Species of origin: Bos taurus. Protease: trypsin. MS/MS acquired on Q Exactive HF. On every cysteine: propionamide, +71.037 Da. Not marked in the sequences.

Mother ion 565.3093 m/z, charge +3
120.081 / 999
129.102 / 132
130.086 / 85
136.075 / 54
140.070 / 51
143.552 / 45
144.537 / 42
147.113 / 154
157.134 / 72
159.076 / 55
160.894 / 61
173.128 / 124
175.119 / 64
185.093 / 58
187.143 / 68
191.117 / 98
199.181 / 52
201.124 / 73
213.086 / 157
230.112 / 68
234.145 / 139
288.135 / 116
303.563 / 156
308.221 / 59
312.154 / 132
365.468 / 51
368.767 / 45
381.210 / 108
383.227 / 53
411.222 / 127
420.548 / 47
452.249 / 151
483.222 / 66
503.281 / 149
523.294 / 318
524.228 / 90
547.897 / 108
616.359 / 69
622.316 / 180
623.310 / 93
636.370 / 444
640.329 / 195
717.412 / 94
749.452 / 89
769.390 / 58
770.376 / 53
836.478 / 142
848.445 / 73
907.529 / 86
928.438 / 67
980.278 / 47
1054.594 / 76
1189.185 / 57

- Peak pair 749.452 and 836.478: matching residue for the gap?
  The gap amounts to 87.026; the matching residue is serine (S) at residue mass 87.032.

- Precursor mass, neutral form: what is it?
  Multiplying (m/z − 1.00728) by 3 gives a neutral mass of 1692.906 Da.

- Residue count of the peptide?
  The peptide has 16 residues.

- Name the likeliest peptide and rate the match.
  QTPDVVFASILAAFSK
Match probability: 99%

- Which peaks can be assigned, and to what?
  m/z 147.113: y1
m/z 234.145: y2
m/z 381.210: y3
m/z 452.249: y4
m/z 523.294: y5
m/z 636.370: y6
m/z 749.452: y7
m/z 836.478: y8
m/z 907.529: y9
m/z 1054.594: y10
m/z 230.112: b2
m/z 640.329: b6
m/z 129.102: y1-H2O
m/z 130.086: y1-NH3
m/z 213.086: b2-NH3
m/z 524.228: b5-NH3
m/z 622.316: b6-H2O
m/z 623.310: b6-NH3
m/z 769.390: b7-H2O
m/z 770.376: b7-NH3
m/z 928.438: b9-NH3
m/z 159.076: internal AS
m/z 173.128: internal SI-CO
m/z 201.124: internal SI
m/z 312.154: internal PDV
m/z 411.222: internal PDVV
m/z 120.081: immonium F

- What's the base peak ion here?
  That's immonium F at m/z 120.081, in other words the immonium ion of phenylalanine.

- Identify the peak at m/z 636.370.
  The signal at m/z 636.370 is annotated y6: the last 6 residues (LAAFSK), charge 1+.

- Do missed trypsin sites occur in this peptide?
  The peptide contains none.

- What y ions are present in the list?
  y1, y2, y3, y4, y5, y6, y7, y8, y9 and y10.